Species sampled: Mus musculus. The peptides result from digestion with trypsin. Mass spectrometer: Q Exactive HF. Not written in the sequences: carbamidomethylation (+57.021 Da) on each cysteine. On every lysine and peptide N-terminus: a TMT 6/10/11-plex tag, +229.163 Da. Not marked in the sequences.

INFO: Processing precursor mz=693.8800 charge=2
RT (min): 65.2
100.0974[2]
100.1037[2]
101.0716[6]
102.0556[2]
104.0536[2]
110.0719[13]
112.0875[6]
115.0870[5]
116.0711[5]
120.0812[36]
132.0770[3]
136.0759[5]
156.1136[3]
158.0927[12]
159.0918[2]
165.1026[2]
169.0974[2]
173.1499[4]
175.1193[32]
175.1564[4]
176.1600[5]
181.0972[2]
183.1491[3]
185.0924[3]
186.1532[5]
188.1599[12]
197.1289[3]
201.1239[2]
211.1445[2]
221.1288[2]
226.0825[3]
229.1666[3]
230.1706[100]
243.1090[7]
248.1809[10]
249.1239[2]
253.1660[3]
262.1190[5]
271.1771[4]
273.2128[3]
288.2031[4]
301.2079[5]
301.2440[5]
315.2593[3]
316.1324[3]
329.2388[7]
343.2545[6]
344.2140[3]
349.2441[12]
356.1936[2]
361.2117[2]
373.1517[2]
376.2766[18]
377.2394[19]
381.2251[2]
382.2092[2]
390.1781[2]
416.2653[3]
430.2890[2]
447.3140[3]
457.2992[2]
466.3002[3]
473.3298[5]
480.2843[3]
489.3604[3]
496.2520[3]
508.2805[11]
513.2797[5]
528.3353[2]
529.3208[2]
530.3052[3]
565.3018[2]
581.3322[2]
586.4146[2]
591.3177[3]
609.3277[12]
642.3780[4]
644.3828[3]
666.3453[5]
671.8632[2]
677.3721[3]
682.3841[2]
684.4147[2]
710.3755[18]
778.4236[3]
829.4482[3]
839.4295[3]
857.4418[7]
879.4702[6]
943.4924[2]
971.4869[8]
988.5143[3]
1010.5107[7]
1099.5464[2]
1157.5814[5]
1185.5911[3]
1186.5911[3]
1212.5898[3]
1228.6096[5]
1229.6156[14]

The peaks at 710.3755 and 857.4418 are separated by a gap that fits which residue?
Observed difference: 147.0663. Matching residue: phenylalanine (F). Residue mass: 147.0684.

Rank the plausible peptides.
FMTTFNQLR, probability 0.90

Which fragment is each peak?
Q immonium (101.07); M immonium (104.05); R-NH3 immonium (112.09); F immonium (120.08); y1-NH3 (158.09); y1 (175.12); whole tag (230.17); y2-NH3 (271.18); y2 (288.20); a1 (349.24); int NQL (356.19); b1 (377.24); int FNQ (390.18); y3 (416.27); a2 (480.28); b2 (508.28); y4-NH3 (513.28); y4 (530.31); a3 (581.33); b3-H2O (591.32); b3 (609.33); y5 (677.37); a4 (682.38); b4 (710.38); y6 (778.42); a5 (829.45); b5-H2O (839.43); b5 (857.44); y7 (879.47); a6 (943.49); b6 (971.49); y8 (1010.51); b7 (1099.55)